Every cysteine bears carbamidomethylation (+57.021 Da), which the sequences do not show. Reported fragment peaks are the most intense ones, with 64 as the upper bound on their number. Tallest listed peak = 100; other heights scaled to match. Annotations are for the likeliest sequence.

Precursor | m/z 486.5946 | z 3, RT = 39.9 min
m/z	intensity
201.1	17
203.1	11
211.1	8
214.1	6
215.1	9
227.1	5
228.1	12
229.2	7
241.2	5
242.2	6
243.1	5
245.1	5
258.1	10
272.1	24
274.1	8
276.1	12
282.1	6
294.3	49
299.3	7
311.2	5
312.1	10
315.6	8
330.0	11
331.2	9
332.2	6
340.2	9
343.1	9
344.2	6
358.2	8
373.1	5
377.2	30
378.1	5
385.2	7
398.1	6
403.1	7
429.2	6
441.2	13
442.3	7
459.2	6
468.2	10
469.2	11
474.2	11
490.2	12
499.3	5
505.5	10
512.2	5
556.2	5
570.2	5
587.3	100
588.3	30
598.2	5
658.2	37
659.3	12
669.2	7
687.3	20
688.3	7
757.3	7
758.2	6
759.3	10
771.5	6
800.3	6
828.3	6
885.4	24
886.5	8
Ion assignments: b2 203.1; y2-H2O 258.1; b3 274.1; y2 276.1; y5²⁺ 294.3; b7²⁺ 315.6; y3 377.2; y3 13C 378.1; b4-H2O 385.2; b4 403.1; b5 474.2; y4 490.2; y5 587.3; y5 13C 588.3; y6 658.2; y6 13C 659.3; b8-H2O 669.2; b8 687.3; b8 13C 688.3; y7 771.5; b9 800.3; y9 885.4; y9 13C 886.5
First choice: AMAEAVGGLAPITEK
Match confidence: 0.99
Calculated monoisotopic mass: 1456.7596 Da
Bond coverage: 12 of 14
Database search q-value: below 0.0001
Residues whose order the peaks leave open: A1-M2, E14-K15

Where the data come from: The sample material stems from Bacillus subtilis subsp. subtilis NCIB 3610 = ATCC 6051 = DSM 10. Conditions of this sample: strain: NCIB 3610; material: pellicle biofilm cells; time: 32 h. The sample was digested using trypsin. Fragmentation technique: HCD. Low-resolution MS/MS; allow 0.5 m/z on fragment masses.